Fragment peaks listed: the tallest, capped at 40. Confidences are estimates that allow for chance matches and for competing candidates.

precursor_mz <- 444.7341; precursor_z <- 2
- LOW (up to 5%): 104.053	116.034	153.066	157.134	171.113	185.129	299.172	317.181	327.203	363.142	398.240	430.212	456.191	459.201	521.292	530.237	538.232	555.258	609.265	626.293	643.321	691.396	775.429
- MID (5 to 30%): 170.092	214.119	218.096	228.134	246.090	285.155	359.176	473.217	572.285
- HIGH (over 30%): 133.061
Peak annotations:
mz,ion
104.05,imm. M
116.03,y1-17
133.06,y1
157.13,AL-28 internal
171.11,VA internal
185.13,AL internal
214.12,NV internal
218.10,a2
228.13,y2-18
246.09,b2
285.16,NVA internal
299.17,y3-18
317.18,y3
327.20,INV internal
359.18,b3
398.24,y4-18
456.19,b4-17
473.22,b4
555.26,b5-17
572.29,b5
626.29,b6-17
643.32,b6
Sequence: NMINVALN [high]
Mods: none
Elemental formula: C37H65N11O12S
Calculated mass: 887.4535 Da
Precursor mass error: +0.2 ppm
Matched intensity: 90%
Bonds covered: 6 of 7
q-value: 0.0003
Observed mass: 887.454 Da
Termini: one end was not made by the enzyme
Stretches of unproven order: N1-M2

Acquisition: The peptides come from proteins digested with trypsin. The measurements were made on Q Exactive.